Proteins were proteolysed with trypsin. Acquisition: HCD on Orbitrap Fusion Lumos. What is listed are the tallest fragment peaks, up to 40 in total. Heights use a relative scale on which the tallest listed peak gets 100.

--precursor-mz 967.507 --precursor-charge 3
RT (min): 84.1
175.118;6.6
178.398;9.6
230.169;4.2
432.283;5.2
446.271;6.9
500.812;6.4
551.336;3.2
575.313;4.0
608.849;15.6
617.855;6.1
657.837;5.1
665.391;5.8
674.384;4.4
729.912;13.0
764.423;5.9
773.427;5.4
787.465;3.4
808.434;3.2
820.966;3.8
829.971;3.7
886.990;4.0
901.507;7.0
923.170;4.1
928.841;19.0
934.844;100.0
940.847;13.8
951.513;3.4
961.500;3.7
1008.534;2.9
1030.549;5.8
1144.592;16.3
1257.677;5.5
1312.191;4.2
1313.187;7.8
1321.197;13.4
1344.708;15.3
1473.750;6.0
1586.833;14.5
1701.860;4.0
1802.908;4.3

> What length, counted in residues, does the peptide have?
It has 20 residues.

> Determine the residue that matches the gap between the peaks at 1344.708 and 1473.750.
The step is 129.042; glutamate (E) has residue mass 129.043 and matches it.

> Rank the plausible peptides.
1. [TMTpro]-K[TMTpro]GS[Phospho]HTDLESINENLVESALR: very strong, 99%

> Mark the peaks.
y1 at 175.118, b3-98^2 at 432.283, y4 at 446.271, b4-98^2 at 500.812, b5-98^2 at 551.336, y5 at 575.313, b6-98^2 at 608.849, b6^2 at 657.837, b7-98^2 at 665.391, y6 at 674.384, b8-98^2 at 729.912, b9-98^2 at 773.427, y7 at 787.465, b10-98^2 at 829.971, b11-98^2 at 886.990, y8 at 901.507, parent-98^3 at 934.844, b12-98^2 at 951.513, parent-18^3 at 961.500, b13-98^2 at 1008.534, y9 at 1030.549, y10 at 1144.592, y11 at 1257.677, y12 at 1344.708, y13 at 1473.750, y14 at 1586.833, y15 at 1701.860, y16 at 1802.908